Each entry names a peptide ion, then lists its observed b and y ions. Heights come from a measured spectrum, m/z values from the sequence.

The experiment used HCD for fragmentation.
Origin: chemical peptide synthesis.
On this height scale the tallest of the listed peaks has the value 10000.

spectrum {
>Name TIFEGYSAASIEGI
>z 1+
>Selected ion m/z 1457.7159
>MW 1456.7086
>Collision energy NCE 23
Product m/z, int, Annotation
1326.621, 2659, b13
1269.600, 6328, b12
1243.584, 3037, y12
1140.557, 2786, b11
1096.516, 1393, y11
1027.473, 4683, b10
967.473, 2279, y10
940.441, 10000, b9
869.404, 3418, b8
798.367, 1772, b7
747.388, 3545, y8
711.335, 2786, b6
660.356, 886, y7
}

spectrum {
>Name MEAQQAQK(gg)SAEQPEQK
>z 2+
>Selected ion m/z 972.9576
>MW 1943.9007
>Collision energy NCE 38
Product m/z, int, Annotation
1357.671, 1300, y11
1158.575, 1500, y9
916.437, 2700, y8
829.405, 1100, y7
758.368, 700, y6
659.282, 900, b6
629.325, 800, y5
588.245, 800, b5
501.267, 10000, y4
460.186, 1500, b4
404.214, 700, y3
332.127, 2700, b3
275.171, 2400, y2
261.090, 4500, b2
147.113, 500, y1
}

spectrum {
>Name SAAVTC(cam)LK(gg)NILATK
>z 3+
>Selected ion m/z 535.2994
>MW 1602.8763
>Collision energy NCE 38
Product m/z, int, Annotation
1275.709, 1400, y10
1174.661, 1801, y9
1014.631, 2800, y8
901.547, 4099, y7
659.409, 4399, y6
638.358, 1200, y10 2+
587.834, 1000, y9 2+
545.366, 1300, y5
507.819, 600, y8 2+
451.277, 300, y7 2+
432.282, 3701, y4
329.182, 400, b4
319.198, 5200, y3
248.160, 4600, y2
230.114, 4199, b3
159.076, 10000, b2
147.113, 3000, y1
}

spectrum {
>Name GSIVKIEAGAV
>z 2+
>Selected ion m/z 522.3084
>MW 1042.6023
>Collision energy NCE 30
Product m/z, int, Annotation
926.531, 6001, b10
899.556, 700, y9
855.493, 7300, b9
798.472, 1600, b8
786.472, 4500, y8
727.435, 1300, b7
687.404, 3899, y7
357.213, 1200, b4
317.182, 700, y4
258.145, 1801, b3
189.123, 4099, y2
145.061, 400, b2
118.086, 10000, y1
}

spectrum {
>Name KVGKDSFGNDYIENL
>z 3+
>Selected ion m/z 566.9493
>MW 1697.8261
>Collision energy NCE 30
Product m/z, int, Annotation
1324.653, 200, b12
1211.569, 1600, b11
1048.506, 1400, b10
933.479, 500, b9
819.436, 300, b8
785.873, 400, y14 2+
784.373, 1899, b14 2+
762.414, 500, b7
727.352, 3101, b13 2+
662.830, 5200, b12 2+
615.346, 300, b6
606.288, 10000, b11 2+
528.314, 400, b5
524.757, 8198, b10 2+
467.243, 500, b9 2+
413.287, 500, b4
375.187, 400, y3
285.192, 400, b3
246.145, 3401, y2
228.171, 700, b2
132.102, 3799, y1
}

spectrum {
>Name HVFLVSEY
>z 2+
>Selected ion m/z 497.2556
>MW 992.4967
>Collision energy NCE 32
Product m/z, int, Annotation
812.430, 700, b7
683.388, 1200, b6
596.355, 3201, b5
497.287, 8301, b4
398.156, 200, y3
384.203, 4900, b3
342.197, 200, b6 2+
311.124, 200, y2
237.135, 6499, b2
182.081, 10000, y1
}

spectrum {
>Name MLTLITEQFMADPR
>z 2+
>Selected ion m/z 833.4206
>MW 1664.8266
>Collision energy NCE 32
Product m/z, int, Annotation
1421.709, 600, y12
1320.662, 400, y11
1207.578, 1300, y10
1094.494, 2900, y9
993.446, 700, y8
864.403, 600, y7
736.345, 500, y6
589.276, 200, y5
572.348, 100, b5
459.264, 700, b4
458.236, 100, y4
387.199, 100, y3
346.180, 1600, b3
272.172, 10000, y2
245.132, 1200, b2
175.119, 600, y1
}

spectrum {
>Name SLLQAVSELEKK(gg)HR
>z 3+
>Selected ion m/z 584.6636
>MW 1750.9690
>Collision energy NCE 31
Product m/z, int, Annotation
1239.680, 200, y9
1140.612, 1000, y8
1053.580, 200, y7
924.537, 500, y6
811.453, 900, y5
776.434, 9502, y12 2+
720.906, 2200, b12 2+
719.892, 8101, y11 2+
682.411, 600, y4
655.862, 10000, y10 2+
620.344, 3000, y9 2+
570.810, 2600, y8 2+
554.316, 600, y3
527.294, 200, y7 2+
462.772, 600, y6 2+
442.266, 200, b4
406.230, 200, y5 2+
341.709, 200, y4 2+
314.207, 800, b3
312.178, 600, y2
201.123, 4800, b2
175.119, 900, y1
}

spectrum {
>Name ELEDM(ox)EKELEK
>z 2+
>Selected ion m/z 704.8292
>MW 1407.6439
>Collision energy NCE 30
Product m/z, int, Annotation
1262.546, 3101, b10
1166.525, 6602, y9
1133.503, 2100, b9
1037.482, 5498, y8
1020.419, 2900, b8
922.455, 3301, y7
891.376, 2500, b7
775.420, 3201, y6
646.377, 3701, y5
640.308, 6699, y10 2+
583.766, 8701, y9 2+
519.245, 3899, y8 2+
518.282, 3000, y4
461.731, 2300, y7 2+
389.239, 3899, y3
372.177, 700, b3
276.155, 5298, y2
243.134, 7598, b2
147.113, 10000, y1
}